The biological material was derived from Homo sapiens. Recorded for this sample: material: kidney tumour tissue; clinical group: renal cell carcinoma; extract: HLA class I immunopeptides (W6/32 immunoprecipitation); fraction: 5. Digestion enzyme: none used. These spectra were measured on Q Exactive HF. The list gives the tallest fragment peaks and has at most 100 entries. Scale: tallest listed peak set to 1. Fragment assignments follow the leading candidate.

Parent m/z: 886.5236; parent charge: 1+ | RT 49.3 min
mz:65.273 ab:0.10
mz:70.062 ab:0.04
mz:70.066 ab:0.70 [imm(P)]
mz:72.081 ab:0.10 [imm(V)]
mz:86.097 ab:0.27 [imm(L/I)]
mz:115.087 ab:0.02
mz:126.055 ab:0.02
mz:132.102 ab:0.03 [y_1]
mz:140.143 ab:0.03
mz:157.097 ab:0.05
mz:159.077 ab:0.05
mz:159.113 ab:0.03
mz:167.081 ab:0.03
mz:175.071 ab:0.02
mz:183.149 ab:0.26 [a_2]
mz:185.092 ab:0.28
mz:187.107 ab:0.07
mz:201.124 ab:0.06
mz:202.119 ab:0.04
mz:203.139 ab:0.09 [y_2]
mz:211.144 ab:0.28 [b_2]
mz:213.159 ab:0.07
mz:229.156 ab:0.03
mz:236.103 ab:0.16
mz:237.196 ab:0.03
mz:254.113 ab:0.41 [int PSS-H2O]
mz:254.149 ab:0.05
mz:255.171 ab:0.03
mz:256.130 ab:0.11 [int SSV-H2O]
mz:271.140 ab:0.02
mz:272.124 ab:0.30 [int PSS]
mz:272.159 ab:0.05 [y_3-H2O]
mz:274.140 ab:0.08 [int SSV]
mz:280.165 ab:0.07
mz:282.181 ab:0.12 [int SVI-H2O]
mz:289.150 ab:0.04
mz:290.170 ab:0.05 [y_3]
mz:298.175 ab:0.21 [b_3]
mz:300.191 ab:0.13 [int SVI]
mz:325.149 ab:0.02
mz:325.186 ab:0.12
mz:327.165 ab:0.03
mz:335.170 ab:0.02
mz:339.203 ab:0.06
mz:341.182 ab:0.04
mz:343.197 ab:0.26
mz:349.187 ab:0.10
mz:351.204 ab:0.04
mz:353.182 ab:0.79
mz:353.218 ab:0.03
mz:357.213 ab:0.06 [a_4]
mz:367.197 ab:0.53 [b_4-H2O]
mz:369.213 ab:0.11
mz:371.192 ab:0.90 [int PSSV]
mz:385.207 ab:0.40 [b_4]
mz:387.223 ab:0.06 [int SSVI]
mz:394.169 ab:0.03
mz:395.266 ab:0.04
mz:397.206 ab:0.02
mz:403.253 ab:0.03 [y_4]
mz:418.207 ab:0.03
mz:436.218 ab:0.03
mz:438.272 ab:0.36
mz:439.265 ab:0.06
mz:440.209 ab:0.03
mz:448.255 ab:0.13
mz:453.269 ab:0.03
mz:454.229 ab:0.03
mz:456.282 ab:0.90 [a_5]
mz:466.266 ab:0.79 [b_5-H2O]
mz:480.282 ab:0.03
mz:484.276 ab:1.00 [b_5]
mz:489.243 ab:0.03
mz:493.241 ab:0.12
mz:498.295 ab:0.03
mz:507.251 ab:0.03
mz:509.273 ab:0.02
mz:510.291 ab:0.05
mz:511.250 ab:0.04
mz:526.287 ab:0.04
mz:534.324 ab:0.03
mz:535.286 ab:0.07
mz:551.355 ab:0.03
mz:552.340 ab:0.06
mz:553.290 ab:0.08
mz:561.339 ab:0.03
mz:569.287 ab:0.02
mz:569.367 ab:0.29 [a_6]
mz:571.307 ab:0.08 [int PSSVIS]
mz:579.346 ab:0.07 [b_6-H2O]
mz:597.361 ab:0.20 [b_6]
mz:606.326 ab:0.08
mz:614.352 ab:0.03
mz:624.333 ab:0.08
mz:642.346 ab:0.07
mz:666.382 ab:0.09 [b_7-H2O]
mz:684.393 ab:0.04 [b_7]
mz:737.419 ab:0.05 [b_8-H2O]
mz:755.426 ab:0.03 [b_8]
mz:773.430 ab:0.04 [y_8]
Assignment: LPSSVISAI (confident)
Modifications: none | Formula: C40H71N9O13 | Calculated mass: 885.5171 Da | Bond coverage: 8 of 8 | Protein: E3 ubiquitin-protein ligase RNF213 (RNF213, Q63HN8) | Position in protein: 5003-5011 | Species: Homo sapiens | Precursor neutral mass: 885.516 Da | Order not fixed by the main ion series: none